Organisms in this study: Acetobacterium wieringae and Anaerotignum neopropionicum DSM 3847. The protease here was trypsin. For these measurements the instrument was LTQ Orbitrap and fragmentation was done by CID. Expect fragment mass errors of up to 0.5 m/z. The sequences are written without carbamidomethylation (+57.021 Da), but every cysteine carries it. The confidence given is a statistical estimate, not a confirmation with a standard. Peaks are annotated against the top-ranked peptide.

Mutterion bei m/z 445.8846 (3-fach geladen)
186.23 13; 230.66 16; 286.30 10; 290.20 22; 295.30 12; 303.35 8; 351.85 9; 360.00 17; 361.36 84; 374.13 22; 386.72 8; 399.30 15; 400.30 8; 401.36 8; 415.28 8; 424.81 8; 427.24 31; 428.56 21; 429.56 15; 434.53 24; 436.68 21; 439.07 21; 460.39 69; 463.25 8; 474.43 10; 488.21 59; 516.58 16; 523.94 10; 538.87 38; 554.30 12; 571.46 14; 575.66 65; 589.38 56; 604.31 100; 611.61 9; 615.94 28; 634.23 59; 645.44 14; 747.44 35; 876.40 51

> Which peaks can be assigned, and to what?
y11++	604.31
y3	361.36
y4	460.39
y10++	575.66
b9++	488.21
b6	634.23
y5	589.38
b8	876.40
b7	747.44
y2	290.20
b7++	374.13
b8++	439.07
y4++	230.66
b2	186.23
y5++	295.30
b10++	523.94
y6++	351.85

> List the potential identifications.
1. KGAMDMLEVADR, probability 99%

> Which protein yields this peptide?
R-phenyllactate dehydratase subunit alpha (fldB, A0A136WE19, Anaerotignum neopropionicum), residues 67 to 78.

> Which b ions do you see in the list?
b2, b6, b7, b8, b9 and b10.